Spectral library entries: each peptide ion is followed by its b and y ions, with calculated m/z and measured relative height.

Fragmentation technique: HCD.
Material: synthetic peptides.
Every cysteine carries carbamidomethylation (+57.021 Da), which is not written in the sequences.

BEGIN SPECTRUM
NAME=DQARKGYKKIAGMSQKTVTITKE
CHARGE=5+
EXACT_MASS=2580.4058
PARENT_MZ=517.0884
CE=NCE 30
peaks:
148.060 <999> "y1"
244.093 <126> "b2"
276.155 <317> "y2"
296.171 <75> "y5++"
359.205 <125> "b9+++"
377.203 <495> "y3"
396.900 <169> "b10+++"
420.579 <293> "b11+++"
439.586 <123> "b12+++"
474.257 <361> "b8++"
483.266 <251> "b13+++"
490.287 <226> "y4"
512.277 <515> "b14+++"
524.306 <75> "y9++"
538.304 <193> "b9++"
554.963 <144> "b15+++"
567.822 <231> "y10++"
588.341 <88> "y16+++"
591.335 <738> "y5"
594.846 <179> "b10++"
597.661 <372> "b16+++"
599.326 <99> "b5"
630.365 <135> "b11++"
631.344 <238> "b17+++"
633.342 <176> "y11++"
658.875 <103> "b12++"
661.853 <239> "y12++"
690.403 <259> "y6"
697.371 <225> "y13++"
698.049 <115> "b19+++"
724.396 <131> "b13++"
753.913 <76> "y14++"
767.912 <81> "b14++"
791.451 <133> "y7"
831.941 <258> "b15++"
END SPECTRUM

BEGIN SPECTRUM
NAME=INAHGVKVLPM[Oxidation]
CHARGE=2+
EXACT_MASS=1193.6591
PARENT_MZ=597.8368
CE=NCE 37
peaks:
166.053 <230> "y1"
228.134 <102> "b2"
263.106 <999> "y2"
299.171 <15> "b3"
376.190 <72> "y3"
410.245 <17> "b8++"
436.230 <57> "b4"
448.755 <53> "y8++"
493.252 <106> "b5"
541.295 <11> "y10++"
592.320 <172> "b6"
603.353 <10> "y5"
720.415 <85> "b7"
759.443 <46> "y7"
819.484 <129> "b8"
896.502 <18> "y8"
932.568 <136> "b9"
END SPECTRUM

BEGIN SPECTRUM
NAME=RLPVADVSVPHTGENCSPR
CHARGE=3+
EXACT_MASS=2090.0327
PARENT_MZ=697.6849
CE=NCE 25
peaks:
376.227 <31> "b7++"
419.743 <49> "b8++"
529.228 <28> "y9++"
537.351 <21> "b5"
577.754 <999> "y10++"
586.333 <98> "b11++"
627.288 <59> "y11++"
633.277 <33> "y5"
636.857 <101> "b12++"
652.378 <188> "b6"
665.367 <19> "b13++"
670.804 <23> "y12++"
720.338 <204> "y13++"
729.889 <42> "b14++"
751.446 <34> "b7"
762.320 <24> "y6"
819.341 <135> "y7"
838.478 <140> "b8"
910.441 <35> "b17++"
911.431 <27> "y17++"
920.389 <291> "y8"
937.547 <594> "b9"
967.973 <39> "y18++"
1057.448 <95> "y9"
1154.501 <347> "y10"
END SPECTRUM